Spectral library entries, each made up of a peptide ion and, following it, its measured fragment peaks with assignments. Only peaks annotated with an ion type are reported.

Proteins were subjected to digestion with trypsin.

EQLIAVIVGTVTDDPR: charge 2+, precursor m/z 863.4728
175.119 6 y1+
185.128 1 int(IA)
199.181 2 int(LI-CO)
227.176 2 int(LI)
240.098 11 b2-H2O+
241.082 2 b2-NH3+
242.150 2 int(QL)
254.162 1 y2-H2O+
255.145 3 y2-NH3+
258.109 18 b2+
272.172 100 y2+
284.197 2 int(IAV)
298.213 2 int(LIA)
353.182 13 b3-H2O+
355.234 1 int(QLI)
371.193 11 b3+
387.199 2 y3+
397.281 2 int(LIAV)
466.267 5 b4-H2O+
484.276 2 b4+
537.304 4 b5-H2O+
555.314 3 b5+
603.275 1 y5+
636.374 1 b6-H2O+
654.383 4 b6+
803.389 2 y7+
860.411 10 y8+
959.480 8 y9+
1072.563 8 y10+
1171.632 5 y11+
1242.671 8 y12+
1355.754 3 y13+
How sure: 99%

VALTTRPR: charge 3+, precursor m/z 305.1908
143.118 21 a2+
157.108 2 y1-H2O+
157.133 43 int(AL-CO)
158.092 5 y1-NH3+
171.113 8 b2+
175.119 32 y1+
185.128 13 int(AL)
187.144 8 int(LT-CO)
197.128 2 int(LT-H2O)
203.103 2 int(TT)
215.139 3 int(LT)
255.145 5 y2-NH3+
265.164 4 y4++
272.171 15 y2+
286.175 3 int(ALT)
307.175 2 y5-NH3++
315.688 16 y5++
359.205 3 int(TTR)
363.223 6 y6-H2O++
372.229 48 y6++
398.741 9 y7-H2O++
407.748 100 y7++
411.243 3 y3-NH3+
428.269 2 y3+
512.294 17 y4-NH3+
529.321 5 y4+
612.354 2 y5-H2O+
613.341 34 y5-NH3+
630.367 15 y5+
726.427 3 y6-NH3+
How sure: 99%

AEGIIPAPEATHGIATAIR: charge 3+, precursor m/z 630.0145
141.102 19 int(PA-CO)
143.118 31 int(GI-CO)
158.092 7 y1-NH3+
169.097 16 int(PA)
171.113 9 int(GI)
173.092 23 a2+
175.119 35 y1+
185.129 5 int(IA)
187.071 8 int(EG)
199.107 10 int(PE-CO)
201.087 51 b2+
211.144 8 int(IP)
227.102 15 int(PE)
240.098 9 b3-H2O+
258.108 58 b3+
271.175 5 y2-NH3+
282.146 6 int(EGI-H2O)
298.140 13 int(APE)
300.155 7 int(EGI)
343.197 53 a4+
359.242 4 y3+
371.192 30 b4+
399.185 5 int(PEAT)
419.748 13 y8++
505.795 6 y10++
531.323 8 y5+
570.310 6 y11++
609.829 9 y12-H2O++
618.837 100 y12++
644.409 6 y6+
654.357 17 y13++
701.429 39 y7+
702.885 28 y14++
759.417 7 y15++
838.490 25 y8+
939.542 20 y9+
1010.571 9 y10+
1236.662 13 y12+
1237.663 14 y12+ iso1
1307.701 5 y13+
1308.712 7 y13+ iso1
1404.763 8 y14+
How sure: 99%

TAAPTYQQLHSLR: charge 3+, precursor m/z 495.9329
136.076 63 immonium Y
141.102 13 int(AP-CO)
145.097 86 a2+
155.081 6 b2-H2O+
158.093 8 y1-NH3+
169.097 9 int(AP)
171.113 24 int(PT-CO)
173.092 100 b2+
173.128 9 int(SL-CO)
175.119 59 y1+
181.097 18 int(PT-H2O)
199.108 23 int(PT)
201.124 8 int(SL)
226.118 5 b3-H2O+
244.129 9 b3+
257.124 5 int(QQ)
270.145 13 int(APT)
288.202 10 y2+
292.130 8 int(YQ)
375.235 19 y3+
414.891 13 y10+++
432.249 8 y7-H2O++
432.741 13 y7-NH3++
512.294 31 y4+
522.784 15 y8++
621.830 12 y10++
625.380 22 y5+
736.411 5 y6-NH3+
753.440 25 y6+
864.468 7 y7-NH3+
881.495 26 y7+
1044.559 21 y8+
1145.605 14 y9+
How sure: 99%

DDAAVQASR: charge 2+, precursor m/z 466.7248
157.108 6 y1-H2O+
158.092 20 y1-NH3+
175.119 100 y1+
203.066 17 a2+
231.061 55 b2+
269.123 7 int(QAS-H2O)
274.102 10 a3+
287.135 7 int(QAS)
302.098 36 b3+
333.187 8 y3+
373.134 9 b4+
443.232 5 y4-H2O+
444.221 8 y4-NH3+
461.246 34 y4+
560.315 42 y5+
631.352 35 y6+
702.391 17 y7+
How sure: 99%